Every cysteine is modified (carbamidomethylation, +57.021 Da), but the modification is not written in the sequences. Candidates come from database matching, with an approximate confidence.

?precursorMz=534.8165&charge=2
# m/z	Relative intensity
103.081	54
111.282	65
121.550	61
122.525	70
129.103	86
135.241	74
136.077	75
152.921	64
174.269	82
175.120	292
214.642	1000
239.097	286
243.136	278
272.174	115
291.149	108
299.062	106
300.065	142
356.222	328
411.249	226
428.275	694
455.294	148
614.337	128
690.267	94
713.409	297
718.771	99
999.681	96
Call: [+27.9949]-TLLVADPRR
Confidence: 80%
Close rivals: T[+27.9949]LLVADPRR, probability 5%
Protein's organism: Homo sapiens
Identified fragments, assuming the first: y1 at 175.120, b2 at 243.136, b3 at 356.222, y3-NH3 at 411.249, y3 at 428.275, b4 at 455.294, y5 at 614.337, y6 at 713.409

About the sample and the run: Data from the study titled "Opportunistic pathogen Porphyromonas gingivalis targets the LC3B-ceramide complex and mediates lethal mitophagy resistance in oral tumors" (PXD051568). Organisms in this study: Porphyromonas gingivalis and Homo sapiens. Peptides were produced with trypsin as the protease. Note that the data were acquired on Orbitrap Fusion Lumos with HCD fragmentation.